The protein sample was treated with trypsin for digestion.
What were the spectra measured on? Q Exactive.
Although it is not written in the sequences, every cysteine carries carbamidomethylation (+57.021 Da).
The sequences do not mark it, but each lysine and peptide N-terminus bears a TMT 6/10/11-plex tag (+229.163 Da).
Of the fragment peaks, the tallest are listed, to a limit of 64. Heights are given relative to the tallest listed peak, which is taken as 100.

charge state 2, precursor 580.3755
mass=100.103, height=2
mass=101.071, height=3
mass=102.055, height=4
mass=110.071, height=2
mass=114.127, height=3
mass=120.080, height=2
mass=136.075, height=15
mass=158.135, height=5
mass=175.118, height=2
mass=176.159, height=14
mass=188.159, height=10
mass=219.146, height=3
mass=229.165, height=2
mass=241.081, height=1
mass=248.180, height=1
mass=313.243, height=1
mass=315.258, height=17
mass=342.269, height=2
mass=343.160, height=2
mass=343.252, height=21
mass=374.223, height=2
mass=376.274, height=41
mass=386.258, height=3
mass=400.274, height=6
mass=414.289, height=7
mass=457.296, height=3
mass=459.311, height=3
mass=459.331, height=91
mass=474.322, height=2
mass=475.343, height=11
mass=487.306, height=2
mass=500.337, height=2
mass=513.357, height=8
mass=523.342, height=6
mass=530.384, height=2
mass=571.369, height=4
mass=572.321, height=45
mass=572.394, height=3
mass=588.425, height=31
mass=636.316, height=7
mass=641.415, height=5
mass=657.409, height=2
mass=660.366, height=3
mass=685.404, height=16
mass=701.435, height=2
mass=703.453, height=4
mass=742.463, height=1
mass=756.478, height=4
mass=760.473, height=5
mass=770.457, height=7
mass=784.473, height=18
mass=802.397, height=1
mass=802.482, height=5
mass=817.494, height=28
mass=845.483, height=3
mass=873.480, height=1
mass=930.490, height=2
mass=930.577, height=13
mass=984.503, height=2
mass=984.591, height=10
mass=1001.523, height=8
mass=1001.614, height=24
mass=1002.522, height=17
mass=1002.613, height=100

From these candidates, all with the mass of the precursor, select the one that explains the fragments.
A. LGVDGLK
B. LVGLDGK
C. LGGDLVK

C: LGGDLVK. The counts of b and y ions that match are 6 for A, 4 for B and 12 for C.

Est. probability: 99%
Fragment annotation: 572.321 b4; 376.274 y1; 588.425 y3; 817.494 y6; 343.252 b1; 784.473 b6; 315.258 a1; 685.404 b5; 475.343 y2; 400.274 b2; 760.473 y5; 756.478 a6; 571.369 prec-H2O++; 703.453 y4; 457.296 b3; 657.409 a5; 343.160 int(GGDL); 742.463 y5-H2O